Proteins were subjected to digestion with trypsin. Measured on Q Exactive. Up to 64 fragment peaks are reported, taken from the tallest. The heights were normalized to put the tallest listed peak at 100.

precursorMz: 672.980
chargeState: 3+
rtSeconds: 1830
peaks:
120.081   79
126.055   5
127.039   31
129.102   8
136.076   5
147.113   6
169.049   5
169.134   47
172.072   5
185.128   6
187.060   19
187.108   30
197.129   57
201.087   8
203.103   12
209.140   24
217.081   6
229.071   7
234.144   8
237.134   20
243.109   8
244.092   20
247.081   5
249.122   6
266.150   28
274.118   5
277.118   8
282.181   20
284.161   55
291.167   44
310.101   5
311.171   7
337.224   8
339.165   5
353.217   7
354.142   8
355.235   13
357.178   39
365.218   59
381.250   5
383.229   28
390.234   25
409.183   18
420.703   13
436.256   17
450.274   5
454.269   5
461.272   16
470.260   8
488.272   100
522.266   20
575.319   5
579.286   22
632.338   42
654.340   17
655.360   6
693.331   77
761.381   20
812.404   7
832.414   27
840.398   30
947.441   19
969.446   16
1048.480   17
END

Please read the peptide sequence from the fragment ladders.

Precursor (3+) at m/z 672.980: neutral mass 2015.918 Da.

y series from the C-terminal end, starting value H2O + H+ (19.018):
y1 147.113: +128.095 = K
y2 234.144: +87.031 = S
y3 291.167: +57.023 = G
y4 390.234: +99.067 = V
y5 461.272: +71.038 = A
y6 575.319: +114.047 = N
y7 632.338: +57.019 = G
y8 761.381: +129.043 = E
y9 832.414: +71.033 = A
y10 947.441: +115.027 = D
y11 1048.480: +101.039 = T
Going from the last y ion to the whole peptide (MH+): 968.45 = an unassigned stretch

Start at 1.007 (a proton) and follow the b series from the N-terminus:
b2 237.134: +236.127 = tentatively H + V, order unknown
b4 409.183: +172.049 = tentatively D + G, order unknown
b5 522.266: +113.083 = L/I
b6 579.286: +57.020 = G
b7 693.331: +114.045 = N
b8 840.398: +147.067 = F
b9 969.446: +129.048 = E

These singly charged ions give only part of the sequence: [gap 236.127][gap 172.049]LGNFETDAEGNAVGSK. I and L are not distinguished.

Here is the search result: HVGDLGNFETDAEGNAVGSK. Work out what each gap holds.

236.127: HV, 236.127 by calculation
172.049: GD, 172.048 by calculation
Total: 2015.918 Da calculated, 2015.918 Da from the precursor.

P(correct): 99%
Fragment annotation: imm(F) 120.081; b7 693.331; y3 291.167; y7 632.338; b8 840.398; y4-NH3^2+ 187.108; y9 832.414; y4 390.234; a2 209.140; b6 579.286; y8 761.381; b2 237.134; b5 522.266; y10 947.441; b4 409.183; y11 1048.480; y5 461.272; b9 969.446; b8^2+ 420.703; int. AE 201.087; int. FE 277.118; int. GNA 243.109; y1-H2O 129.102; y2 234.144; a8 812.404; y1 147.113; int. TD 217.081; int. FE-CO 249.122; y6 575.319; int. GN 172.072